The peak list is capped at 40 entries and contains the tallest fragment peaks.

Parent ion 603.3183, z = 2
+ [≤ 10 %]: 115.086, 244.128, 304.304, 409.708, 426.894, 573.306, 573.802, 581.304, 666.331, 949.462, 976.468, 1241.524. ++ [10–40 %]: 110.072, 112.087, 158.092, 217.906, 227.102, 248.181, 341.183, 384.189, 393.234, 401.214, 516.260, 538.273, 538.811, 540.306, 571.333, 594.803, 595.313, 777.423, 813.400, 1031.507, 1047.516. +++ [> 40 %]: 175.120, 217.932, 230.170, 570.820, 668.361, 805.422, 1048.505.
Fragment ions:
  110.072 immonium H
  112.087 immonium R-17
  158.092 y1-17
  175.120 y1
  227.102 internal PE
  230.170 cleaved tag
  384.189 y3-17
  393.234 b1
  401.214 y3
  516.260 b6^2
  538.273 y4
  540.306 b2
  594.803 parent-17^2
  666.331 y5
  668.361 b3
  777.423 a4
  805.422 b4
  813.400 y6
  1031.507 b6
Sequence: [+229.1629]-YFQHPER, 0.98
Molecular formula: C53[13C]4H81N14[15N]O14; Error: +2.4 ppm; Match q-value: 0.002; Measured neutral mass: 1204.622 Da; Stretches of unproven order: P5-E6

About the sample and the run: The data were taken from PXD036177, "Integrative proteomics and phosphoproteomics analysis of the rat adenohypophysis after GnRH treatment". The sample originates from Rattus norvegicus. Sample details: material: adenohypophysis; multiplexed conditions: negative control and GnRH (gonadorelin) treated. Peptides were produced with trypsin as the protease. Fragment spectra were generated by HCD and measured on Q Exactive HF.